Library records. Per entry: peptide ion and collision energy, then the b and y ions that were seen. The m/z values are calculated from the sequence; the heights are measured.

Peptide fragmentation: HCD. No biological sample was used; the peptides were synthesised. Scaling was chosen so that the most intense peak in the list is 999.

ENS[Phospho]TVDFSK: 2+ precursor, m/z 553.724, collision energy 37
147.113	529	y1
234.145	859	y2
244.093	60	b2
381.213	739	y3
432.181	160	y7^2
496.240	999	y4
595.309	539	y5
696.356	140	y6
863.355	40	y7

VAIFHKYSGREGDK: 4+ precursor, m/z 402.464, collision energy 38
147.113	209	y1
171.113	151	b2
262.140	35	y2
319.161	58	y3
374.683	58	y7^2
392.863	256	y10^3
441.886	70	y11^3
448.204	70	y4
456.215	186	y8^2
520.262	232	y9^2
588.791	232	y10^2
661.326	116	y6
662.326	116	y11^2
748.358	418	y7
911.422	999	y8
1039.517	407	y9

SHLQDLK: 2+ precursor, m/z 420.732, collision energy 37
147.113	460	y1
225.098	999	b2
260.197	370	y2
338.182	290	b3
375.224	80	y3
377.216	30	y6^2
466.241	50	b4
503.282	30	y4
581.268	120	b5
616.366	100	y5

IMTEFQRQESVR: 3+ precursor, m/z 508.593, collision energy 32
175.119	80	y1
245.132	50	b2
274.187	20	y2
361.219	50	y3
451.744	20	y7^2
490.262	20	y4
525.278	140	y8^2
589.799	90	y9^2
618.321	80	y5
640.323	999	y10^2
705.843	509	y11^2

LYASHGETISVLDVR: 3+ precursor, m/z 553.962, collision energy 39
175.119	160	y1
274.187	999	y2
277.155	40	b2
389.214	100	y3
502.298	180	y4
572.283	40	b5
601.367	100	y5
613.330	40	y11^2
629.304	20	b6
688.399	330	y6
758.347	60	b7
801.483	50	y7
859.394	90	b8
902.531	60	y8
1031.573	30	y9
1088.595	130	y10

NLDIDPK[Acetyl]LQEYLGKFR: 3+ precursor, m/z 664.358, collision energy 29
175.119	30	y1
228.134	260	b2
322.187	50	y2
343.161	140	b3
507.304	80	y4
620.388	40	y5
662.375	30	y10^2
710.901	999	y11^2
768.414	310	y12^2
783.451	60	y6
824.956	170	y13^2
882.470	340	y14^2
912.494	70	y7
939.012	20	y15^2
1040.552	140	y8
1153.636	100	y9
1420.795	30	y11

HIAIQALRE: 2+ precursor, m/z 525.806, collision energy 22
148.060	10	y1
251.150	589	b2
322.187	60	b3
417.246	20	y3
435.271	50	b4
452.280	90	b8^2
457.277	20	y8^2
488.283	30	y4
563.330	20	b5
616.341	90	y5
634.367	20	b6
729.425	100	y6
747.451	10	b7
800.462	999	y7
913.547	160	y8

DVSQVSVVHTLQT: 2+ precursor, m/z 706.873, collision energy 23
120.066	60	y1
215.103	539	b2
248.124	519	y2
302.135	160	b3
361.208	30	y3
430.193	529	b4
462.256	60	y4
492.280	10	y9^2
526.772	40	b10^2
529.262	709	b5
556.309	100	y10^2
583.314	110	b11^2
599.315	300	y5
599.825	390	y11^2
616.294	120	b6
647.344	370	b12^2
698.383	619	y6
715.362	60	b7
797.452	180	y7
814.430	70	b8
884.484	999	y8
983.552	400	y9
1052.537	60	b10
1111.611	50	y10
1165.621	290	b11
1198.643	140	y11
1293.680	20	b12

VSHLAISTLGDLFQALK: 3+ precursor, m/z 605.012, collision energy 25
147.113	80	y1
260.197	40	y2
331.234	60	y3
360.226	30	y6^2
405.229	70	b8^2
437.251	40	b4
446.250	20	y8^2
459.293	80	y4
461.771	30	b9^2
490.282	20	b10^2
502.792	100	y9^2
508.288	70	b5
547.796	100	b11^2
553.316	20	y10^2
604.338	70	b12^2
606.361	340	y5
621.372	170	b6
708.404	60	b7
719.445	140	y6
741.901	10	b14^2
777.420	40	b15^2
809.452	220	b8
834.472	220	y7
891.493	999	y8
922.536	30	b9
979.557	20	b10
1004.578	100	y9
1094.584	100	b11
1105.625	20	y10

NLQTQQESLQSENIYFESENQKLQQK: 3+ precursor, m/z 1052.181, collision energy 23
147.113	32	y1
228.134	322	b2
275.171	64	y2
356.193	516	b3
403.230	64	y3
457.241	290	b4
508.280	32	y8^2
516.314	64	y4
551.796	97	y9^2
585.299	161	b5
616.318	64	y10^2
644.409	32	y5
689.852	97	y11^2
713.358	161	b6
771.383	258	y12^2
842.400	129	b7
884.947	64	y14^2
886.510	32	y7
929.432	64	b8
949.468	64	y15^2
992.984	548	y16^2
1042.516	32	b9
1057.013	483	y17^2
1102.585	97	y9
1113.556	290	y18^2
1157.072	709	y19^2
1170.575	64	b10
1221.593	644	y20^2
1231.628	64	y10
1285.622	644	y21^2
1349.651	451	y22^2
1378.696	64	y11
1400.175	999	y23^2
1464.204	226	y24^2
1541.759	97	y12
1613.777	32	b14

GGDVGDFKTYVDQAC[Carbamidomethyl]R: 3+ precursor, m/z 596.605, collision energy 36
115.050	180	b2
175.119	130	y1
230.077	799	b3
329.146	40	b4
335.150	90	y2
406.187	210	y3
501.194	10	b6
534.245	629	y4
570.777	120	y9^2
644.311	120	y10^2
648.262	10	b7
649.272	629	y5
701.825	20	y11^2
730.335	150	y12^2
748.341	480	y6
779.870	40	y13^2
837.383	10	y14^2
877.405	60	b9
911.404	619	y7
1012.452	999	y8
1040.468	40	b10
1140.547	90	y9